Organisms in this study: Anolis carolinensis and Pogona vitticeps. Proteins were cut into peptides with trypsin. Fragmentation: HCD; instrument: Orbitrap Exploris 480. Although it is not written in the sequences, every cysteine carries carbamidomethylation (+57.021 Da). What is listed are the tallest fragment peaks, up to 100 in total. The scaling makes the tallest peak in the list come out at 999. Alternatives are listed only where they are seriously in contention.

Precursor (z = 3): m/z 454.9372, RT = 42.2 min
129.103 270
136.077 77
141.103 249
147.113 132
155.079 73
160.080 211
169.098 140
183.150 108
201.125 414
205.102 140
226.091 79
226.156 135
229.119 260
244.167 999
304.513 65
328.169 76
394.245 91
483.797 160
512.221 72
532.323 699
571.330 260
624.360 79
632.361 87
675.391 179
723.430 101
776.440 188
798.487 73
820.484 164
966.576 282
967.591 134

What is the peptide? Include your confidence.
* VEAPPAKVPMVPK: 0.90

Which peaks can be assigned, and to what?
129.103,y1-H2O
141.103,internal AP-CO
147.113,y1
169.098,internal AP
201.125,a2
226.156,y2-H2O
229.119,b2
244.167,y2
328.169,internal VPM
394.245,internal PPAK
483.797,y9²⁺
532.323,y10²⁺
571.330,y5
624.360,internal PAKVPM
632.361,y12²⁺
675.391,b7-H2O
798.487,y7
966.576,y9

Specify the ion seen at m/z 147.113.
Peak m/z 147.113 -> y1: the last residue (K), charge 1+.